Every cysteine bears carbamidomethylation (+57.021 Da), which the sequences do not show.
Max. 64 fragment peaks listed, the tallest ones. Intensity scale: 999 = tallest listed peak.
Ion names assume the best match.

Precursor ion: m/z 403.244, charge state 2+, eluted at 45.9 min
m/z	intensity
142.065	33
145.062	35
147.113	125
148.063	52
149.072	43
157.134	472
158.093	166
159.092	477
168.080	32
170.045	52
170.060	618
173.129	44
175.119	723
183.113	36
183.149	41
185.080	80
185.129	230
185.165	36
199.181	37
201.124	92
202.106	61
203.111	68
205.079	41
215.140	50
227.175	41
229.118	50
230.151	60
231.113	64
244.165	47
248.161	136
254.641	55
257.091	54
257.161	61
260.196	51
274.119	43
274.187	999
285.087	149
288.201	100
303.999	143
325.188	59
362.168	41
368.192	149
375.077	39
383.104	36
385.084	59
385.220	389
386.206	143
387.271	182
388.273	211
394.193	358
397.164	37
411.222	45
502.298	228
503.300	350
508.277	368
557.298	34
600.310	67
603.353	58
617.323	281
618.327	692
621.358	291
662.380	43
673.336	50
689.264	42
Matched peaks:
  147.113 y1
  248.161 y2
  411.222 y3
  508.277 y4
  254.641 y4(2+)
  621.358 y5
  185.129 b2
  230.151 y2-18
  394.193 y3-17
  603.353 y5-18
  157.134 a2
  362.168 internal-PYT
Assignment: AILPYTK - 98%
Modified residues: none
Elemental formula: C39H64N8O10
Theoretical neutral mass: 804.4745 Da
Bonds covered: 5 of 6
From protein: Ras GTPase-activating protein 1 (RASA1, P09851)
Species: Bos taurus
Precursor neutral mass: 804.473 Da

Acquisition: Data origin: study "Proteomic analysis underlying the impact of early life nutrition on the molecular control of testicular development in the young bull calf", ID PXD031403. The sample analysed here came from Bos taurus. Sample conditions: material: testes parenchyma. The peptides result from digestion with trypsin. Mass spectrometer: Q Exactive. Fragmentation method: HCD.